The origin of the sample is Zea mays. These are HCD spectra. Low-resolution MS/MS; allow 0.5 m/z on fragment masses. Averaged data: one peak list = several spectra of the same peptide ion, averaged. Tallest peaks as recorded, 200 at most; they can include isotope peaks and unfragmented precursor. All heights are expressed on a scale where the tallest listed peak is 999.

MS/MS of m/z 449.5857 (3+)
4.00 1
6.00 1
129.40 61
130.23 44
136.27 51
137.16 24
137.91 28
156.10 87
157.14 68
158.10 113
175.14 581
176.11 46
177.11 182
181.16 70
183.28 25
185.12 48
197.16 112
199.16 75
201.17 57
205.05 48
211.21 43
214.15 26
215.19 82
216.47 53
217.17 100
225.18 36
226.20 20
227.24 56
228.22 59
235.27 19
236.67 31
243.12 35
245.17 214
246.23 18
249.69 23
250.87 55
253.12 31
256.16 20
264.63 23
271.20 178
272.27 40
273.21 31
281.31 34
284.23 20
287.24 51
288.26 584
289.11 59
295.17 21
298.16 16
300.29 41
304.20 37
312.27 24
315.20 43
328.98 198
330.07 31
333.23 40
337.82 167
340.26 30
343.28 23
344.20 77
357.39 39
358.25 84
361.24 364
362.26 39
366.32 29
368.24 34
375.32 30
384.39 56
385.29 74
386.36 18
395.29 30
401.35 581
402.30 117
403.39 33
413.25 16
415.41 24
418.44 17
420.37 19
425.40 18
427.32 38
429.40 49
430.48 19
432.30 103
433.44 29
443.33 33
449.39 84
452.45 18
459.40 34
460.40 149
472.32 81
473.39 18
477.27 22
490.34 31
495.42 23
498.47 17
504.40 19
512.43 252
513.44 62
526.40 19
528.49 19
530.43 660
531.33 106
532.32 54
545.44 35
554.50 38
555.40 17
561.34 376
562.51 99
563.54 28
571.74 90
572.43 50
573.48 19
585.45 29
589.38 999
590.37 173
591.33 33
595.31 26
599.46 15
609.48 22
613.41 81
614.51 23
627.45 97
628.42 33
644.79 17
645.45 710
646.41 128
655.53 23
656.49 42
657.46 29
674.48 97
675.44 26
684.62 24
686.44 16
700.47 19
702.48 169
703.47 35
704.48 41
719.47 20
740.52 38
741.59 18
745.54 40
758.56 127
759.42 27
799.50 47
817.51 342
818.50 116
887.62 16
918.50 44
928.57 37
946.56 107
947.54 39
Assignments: {"175.14": "y1+", "288.26": "y2+", "401.35": "y3+", "530.43": "y4+", "758.56": "y6+", "571.74": "y9++", "361.24": "b3+", "460.40": "b4+", "589.38": "b5+", "702.48": "b6+", "817.51": "b7+", "946.56": "b8+", "158.10": "y1-NH3+", "271.20": "y2-NH3+", "512.43": "y4-H2O+", "627.45": "y5-H2O+", "177.11": "a2+", "645.45": "y5+ or y10++", "362.26": "b3+ isotope", "402.30": "y3+ isotope", "531.33": "y4+ isotope", "590.37": "b5+ isotope", "703.47": "b6+ isotope", "759.42": "y6+ isotope", "818.50": "b7+ isotope", "947.54": "b8+ isotope"}
Call: GFRVELDELLR (0.99)
PTMs: none
Theoretical neutral mass: 1345.7354 Da
Order not shown by the fragments: G1-F2